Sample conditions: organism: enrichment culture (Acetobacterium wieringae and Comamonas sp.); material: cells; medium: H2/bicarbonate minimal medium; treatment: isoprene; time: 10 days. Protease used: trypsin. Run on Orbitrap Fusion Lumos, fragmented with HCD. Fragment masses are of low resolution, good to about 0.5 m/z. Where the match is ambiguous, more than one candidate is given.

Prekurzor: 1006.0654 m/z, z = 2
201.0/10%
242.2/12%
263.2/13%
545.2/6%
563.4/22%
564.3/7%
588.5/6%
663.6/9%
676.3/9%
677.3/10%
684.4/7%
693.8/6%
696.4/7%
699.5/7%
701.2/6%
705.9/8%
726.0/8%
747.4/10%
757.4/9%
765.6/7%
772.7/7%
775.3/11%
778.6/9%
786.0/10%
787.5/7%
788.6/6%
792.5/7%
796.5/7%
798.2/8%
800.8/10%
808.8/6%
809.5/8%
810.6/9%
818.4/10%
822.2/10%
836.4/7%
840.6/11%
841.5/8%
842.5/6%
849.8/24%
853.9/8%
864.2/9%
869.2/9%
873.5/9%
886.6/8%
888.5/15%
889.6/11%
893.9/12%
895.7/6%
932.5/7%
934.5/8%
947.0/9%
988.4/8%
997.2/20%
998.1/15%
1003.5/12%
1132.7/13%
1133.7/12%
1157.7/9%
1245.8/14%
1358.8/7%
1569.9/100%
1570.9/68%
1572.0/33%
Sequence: EALKPNLLEDLVLPGFSR, confident
Modified residues: none
Elemental formula: C92H151N23O27
Share of listed intensity explained: 47%
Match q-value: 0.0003
Observed mass: 2010.116 Da
Residues the ladder does not order: E1-A2, P5-N6, P14-R18
Peak annotations: y5 563.4 | y6 676.3 | y7 775.3 | y8 888.5 | y9 1003.5 | y10 1132.7 | y11 1245.8 | y12 1358.8 | y14 1569.9 | y15(2+) 849.8 | b2 201.0 | y7-18 757.4 | y15-18(2+) 840.6 | y17-18(2+) 932.5 | precursor-18(2+) 997.2 | y5 isotope 564.3 | y8 isotope 889.6 | y14 isotope 1570.9